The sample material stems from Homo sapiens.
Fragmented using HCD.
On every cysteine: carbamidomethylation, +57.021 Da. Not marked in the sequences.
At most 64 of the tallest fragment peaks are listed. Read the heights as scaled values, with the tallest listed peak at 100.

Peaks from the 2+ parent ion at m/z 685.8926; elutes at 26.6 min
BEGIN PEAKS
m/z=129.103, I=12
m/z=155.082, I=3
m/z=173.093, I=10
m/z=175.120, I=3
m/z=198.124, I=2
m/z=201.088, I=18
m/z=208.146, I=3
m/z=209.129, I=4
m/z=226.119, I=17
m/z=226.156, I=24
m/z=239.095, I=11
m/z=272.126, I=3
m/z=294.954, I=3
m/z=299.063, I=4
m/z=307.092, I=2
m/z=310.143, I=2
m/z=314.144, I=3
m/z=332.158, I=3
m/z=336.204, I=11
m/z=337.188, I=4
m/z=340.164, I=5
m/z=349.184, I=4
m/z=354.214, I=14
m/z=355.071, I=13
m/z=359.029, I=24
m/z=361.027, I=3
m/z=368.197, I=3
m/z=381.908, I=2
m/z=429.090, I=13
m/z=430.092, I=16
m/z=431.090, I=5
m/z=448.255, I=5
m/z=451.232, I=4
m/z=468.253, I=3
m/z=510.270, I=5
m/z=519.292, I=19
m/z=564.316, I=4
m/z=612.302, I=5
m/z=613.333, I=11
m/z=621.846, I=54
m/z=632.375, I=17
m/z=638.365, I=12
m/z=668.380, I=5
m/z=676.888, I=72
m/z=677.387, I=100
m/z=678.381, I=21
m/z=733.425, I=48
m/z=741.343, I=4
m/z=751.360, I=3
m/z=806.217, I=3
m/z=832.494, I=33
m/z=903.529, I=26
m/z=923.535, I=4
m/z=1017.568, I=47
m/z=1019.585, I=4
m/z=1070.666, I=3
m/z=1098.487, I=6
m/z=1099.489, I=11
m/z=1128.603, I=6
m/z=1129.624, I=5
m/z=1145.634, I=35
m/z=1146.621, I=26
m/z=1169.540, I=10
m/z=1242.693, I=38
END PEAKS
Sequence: KPQNAVTIAVSSR
Reliability: 0.99
Molecular formula: C58H103N19O19 | Calculated monoisotopic mass: 1369.7678 Da | Protein: Cytosolic 5'-nucleotidase 1A (NT5C1A, Q9BXI3) | Residues: 47-59 | Measured neutral mass: 1369.771 Da | Stretches of unproven order: none
Ion assignments: y1 (175.120) | y3 (349.184) | y4 (448.255) | y5 (519.292) | y6 (632.375) | y7 (733.425) | y8 (832.494) | y9 (903.529) | y10 (1017.568) | y11 (1145.634) | y12 (1242.693) | y12 2+ (621.846) | b2 (226.156) | b3 (354.214) | b4 (468.253) | b6 (638.365) | b9 (923.535) | y3-NH3 (332.158) | y11-NH3 (1128.603) | y11-H2O 2+ (564.316) | y12-NH3 2+ (613.333) | b2-H2O (208.146) | b2-NH3 (209.129) | b3-H2O (336.204) | b3-NH3 (337.188) | b4-NH3 (451.232) | precursor-H2O 2+ (676.888) | precursor-NH3 2+ (677.387) | PQ-CO internal (198.124) | PQ internal (226.119) | PQN internal (340.164) | PQNAV internal (510.270)